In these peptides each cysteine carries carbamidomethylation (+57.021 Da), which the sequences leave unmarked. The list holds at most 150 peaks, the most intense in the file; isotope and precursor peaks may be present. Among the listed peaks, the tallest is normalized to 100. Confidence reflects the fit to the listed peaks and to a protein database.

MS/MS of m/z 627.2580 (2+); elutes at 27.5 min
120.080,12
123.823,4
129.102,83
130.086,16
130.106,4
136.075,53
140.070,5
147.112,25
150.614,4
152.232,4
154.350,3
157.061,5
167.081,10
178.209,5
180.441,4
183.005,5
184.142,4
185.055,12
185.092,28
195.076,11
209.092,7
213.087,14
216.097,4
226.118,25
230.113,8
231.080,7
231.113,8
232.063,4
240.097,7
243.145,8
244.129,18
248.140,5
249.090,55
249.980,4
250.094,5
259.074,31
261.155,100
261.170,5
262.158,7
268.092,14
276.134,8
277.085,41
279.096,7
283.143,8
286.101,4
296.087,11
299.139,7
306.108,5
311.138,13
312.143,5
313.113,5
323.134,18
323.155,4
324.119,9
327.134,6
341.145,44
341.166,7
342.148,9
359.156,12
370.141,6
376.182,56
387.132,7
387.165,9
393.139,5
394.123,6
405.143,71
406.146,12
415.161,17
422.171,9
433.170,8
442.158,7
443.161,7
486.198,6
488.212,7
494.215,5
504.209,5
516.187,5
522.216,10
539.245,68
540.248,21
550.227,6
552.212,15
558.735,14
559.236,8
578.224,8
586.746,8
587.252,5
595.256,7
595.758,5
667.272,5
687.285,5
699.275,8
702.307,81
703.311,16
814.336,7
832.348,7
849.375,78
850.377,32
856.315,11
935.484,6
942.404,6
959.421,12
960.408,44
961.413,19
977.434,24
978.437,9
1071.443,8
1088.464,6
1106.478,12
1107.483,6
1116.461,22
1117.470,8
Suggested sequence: M[+15.9949]EQFYYDNK - very strong, 99%
Precursor error: -4.5 ppm
Share of listed intensity explained: 73%
Backbone bonds with an ion: 8 of 8
From protein: cytochrome-c oxidase (Fjoh_2537, A5FGW0)
Residues: 3-11
Organism: Flavobacterium johnsoniae
Precursor neutral mass: 1252.501 Da
Specificity: one end was not made by the enzyme
Stretches of unproven order: none
Peaks accounted for: y1 147.112; y2 261.155; y3 376.182; y4 539.245; y5 702.307; y6 849.375; y7 977.434; y8 1106.478; b2 277.085; b3 405.143; b4 552.212; y1-18 129.102; y1-17 130.086; y2-18 243.145; y2-17 244.129; y3-17 359.156; y4-17 522.216; y6-17 832.348; y7-18 959.421; y7-17 960.408; y8-18 1088.464; b2-64 213.087; b2-18 259.074; b3-64 341.145; b3-18 387.132; b4-64 488.212; b6-64 814.336; a2 249.090; prec-64^2 595.256; internal QF-28 248.140; internal QF 276.134; internal YD 279.096; internal FY-28 283.143; internal YY-28 299.139; internal FY 311.138; internal YY 327.134; internal YDN 393.139; internal YYD 442.158; imm F 120.080; imm Y 136.075; y1-18 13C 130.106; a2 13C 250.094; y2 13C 262.158; internal FY 13C 312.143; b3-64 13C 342.148; b3 13C 406.146; y4 13C 540.248; prec-64^2 13C 595.758; y5 13C 703.311; y6 13C 850.377; y7-17 13C 961.413; y7 13C 978.437; y8 13C 1107.483

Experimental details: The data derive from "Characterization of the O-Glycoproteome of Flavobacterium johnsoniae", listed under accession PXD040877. The sample was sourced from Flavobacterium johnsoniae UW101. Sample conditions: strain: UW101; extract: SDS-PAGE gel bands, trypsin digest. Peptides were generated by digestion with trypsin. Measured on Orbitrap Fusion Lumos.